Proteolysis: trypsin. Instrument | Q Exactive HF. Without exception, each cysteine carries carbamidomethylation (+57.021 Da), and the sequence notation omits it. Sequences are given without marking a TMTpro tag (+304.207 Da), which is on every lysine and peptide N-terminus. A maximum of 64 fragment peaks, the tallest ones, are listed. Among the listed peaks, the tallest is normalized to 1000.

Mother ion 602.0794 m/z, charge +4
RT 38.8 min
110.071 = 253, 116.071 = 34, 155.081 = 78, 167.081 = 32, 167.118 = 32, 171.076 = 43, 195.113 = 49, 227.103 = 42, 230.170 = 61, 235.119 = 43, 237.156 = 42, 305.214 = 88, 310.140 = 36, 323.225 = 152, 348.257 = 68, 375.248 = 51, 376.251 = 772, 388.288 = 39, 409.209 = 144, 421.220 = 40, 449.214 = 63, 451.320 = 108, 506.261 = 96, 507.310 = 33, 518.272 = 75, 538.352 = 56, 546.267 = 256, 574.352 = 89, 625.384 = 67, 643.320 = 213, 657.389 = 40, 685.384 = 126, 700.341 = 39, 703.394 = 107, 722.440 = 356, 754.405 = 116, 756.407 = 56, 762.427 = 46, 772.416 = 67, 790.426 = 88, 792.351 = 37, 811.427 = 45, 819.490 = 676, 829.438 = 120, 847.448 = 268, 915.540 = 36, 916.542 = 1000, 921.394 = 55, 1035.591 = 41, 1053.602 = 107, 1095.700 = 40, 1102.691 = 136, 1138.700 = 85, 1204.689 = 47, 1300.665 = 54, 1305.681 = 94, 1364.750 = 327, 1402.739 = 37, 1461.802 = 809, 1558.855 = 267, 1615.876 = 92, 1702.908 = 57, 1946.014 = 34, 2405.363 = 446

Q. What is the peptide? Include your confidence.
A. APETSGPPPVDHPPPSSK, probability 0.98

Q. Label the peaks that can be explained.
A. y1 at 451.320 | y2 at 538.352 | y3 at 625.384 | y4 at 722.440 | y5 at 819.490 | y6 at 916.542 | y7 at 1053.602 | y10 at 1364.750 | y11 at 1461.802 | y12 at 1558.855 | y13 at 1615.876 | y14 at 1702.908 | b1 at 376.251 | b4 at 703.394 | b5 at 790.426 | b6 at 847.448 | y7-18 at 1035.591 | b4-18 at 685.384 | b5-18 at 772.416 | b6-18 at 829.438 | a1 at 348.257 | a3 at 574.352 | a5 at 762.427 | internal-GP at 155.081 | internal-PP-28 at 167.118 | internal-PP at 195.113 | internal-PE at 227.103 | internal-HP at 235.119 | internal-PPVD at 409.209 | internal-PVDH at 449.214 | internal-PPPVD at 506.261 | internal-PPVDH at 546.267 | internal-PPPVDH at 643.320 | imm(H) at 110.071 | intact tag at 305.214

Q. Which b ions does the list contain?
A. b1, b4, b5 and b6.

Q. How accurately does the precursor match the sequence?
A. The calculated m/z comes out at 602.0794, for an error of +0.1 ppm.

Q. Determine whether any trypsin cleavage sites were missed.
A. None were missed.

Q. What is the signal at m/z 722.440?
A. For m/z 722.440, the assignment is y4: the last 4 residues (PSSK), charge 1+.